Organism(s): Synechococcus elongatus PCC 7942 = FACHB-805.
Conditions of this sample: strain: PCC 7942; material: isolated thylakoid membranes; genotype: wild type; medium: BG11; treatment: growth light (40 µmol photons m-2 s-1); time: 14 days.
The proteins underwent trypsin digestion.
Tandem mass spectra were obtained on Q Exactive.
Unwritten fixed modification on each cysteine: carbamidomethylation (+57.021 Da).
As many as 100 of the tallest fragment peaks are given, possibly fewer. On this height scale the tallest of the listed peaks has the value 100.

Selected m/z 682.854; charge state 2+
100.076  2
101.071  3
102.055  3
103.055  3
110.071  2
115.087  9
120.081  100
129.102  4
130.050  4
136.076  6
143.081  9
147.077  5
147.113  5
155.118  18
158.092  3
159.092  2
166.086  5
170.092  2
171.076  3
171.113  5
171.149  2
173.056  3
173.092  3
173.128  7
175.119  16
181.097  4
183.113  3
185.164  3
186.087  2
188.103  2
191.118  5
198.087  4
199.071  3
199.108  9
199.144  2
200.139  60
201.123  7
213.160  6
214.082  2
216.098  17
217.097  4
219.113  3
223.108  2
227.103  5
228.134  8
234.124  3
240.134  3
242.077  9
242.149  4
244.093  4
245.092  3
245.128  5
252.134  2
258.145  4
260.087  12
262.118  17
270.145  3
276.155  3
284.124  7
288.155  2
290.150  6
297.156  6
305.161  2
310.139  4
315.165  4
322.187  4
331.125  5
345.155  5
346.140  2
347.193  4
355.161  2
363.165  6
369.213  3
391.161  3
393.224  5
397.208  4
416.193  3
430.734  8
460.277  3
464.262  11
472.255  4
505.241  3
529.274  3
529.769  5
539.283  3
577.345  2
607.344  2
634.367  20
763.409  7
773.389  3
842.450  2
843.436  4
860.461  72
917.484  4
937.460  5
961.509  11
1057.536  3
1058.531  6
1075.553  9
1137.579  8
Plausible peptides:
1. AAFNTPEGIAAFR [99%]
Calculated mass: 1363.6884 Da
Matched intensity: 59%
Protein's organism: Synechococcus elongatus
Residues whose order the peaks leave open: none
Annotation:
ion	m/z
y1	175.119
y2	322.187
y3	393.224
y4	464.262
y5	577.345
y6	634.367
y7	763.409
y8	860.461
y8 2+	430.734
y9	961.509
y10	1075.553
b2	143.081
b3	290.150
b5	505.241
y1-NH3	158.092
y2-NH3	305.161
y8-H2O	842.450
y8-NH3	843.436
y9-H2O 2+	472.255
y10-H2O	1057.536
y10-NH3	1058.531
y10-H2O 2+	529.274
y10-NH3 2+	529.769
a2	115.087
internal GI	171.113
internal TP-H2O	181.097
internal NT-CO	188.103
internal AF-CO	191.118
internal NT-H2O	198.087
internal TP	199.108
internal NT	216.098
internal AF	219.113
internal PE	227.103
internal FN-CO	234.124
internal GIA	242.149
internal FN	262.118
internal PEG	284.124
internal FNT-H2O	345.155
internal FNT	363.165
internal PEGI	397.208
internal PEGIAA	539.283
immonium E	102.055
immonium F	120.081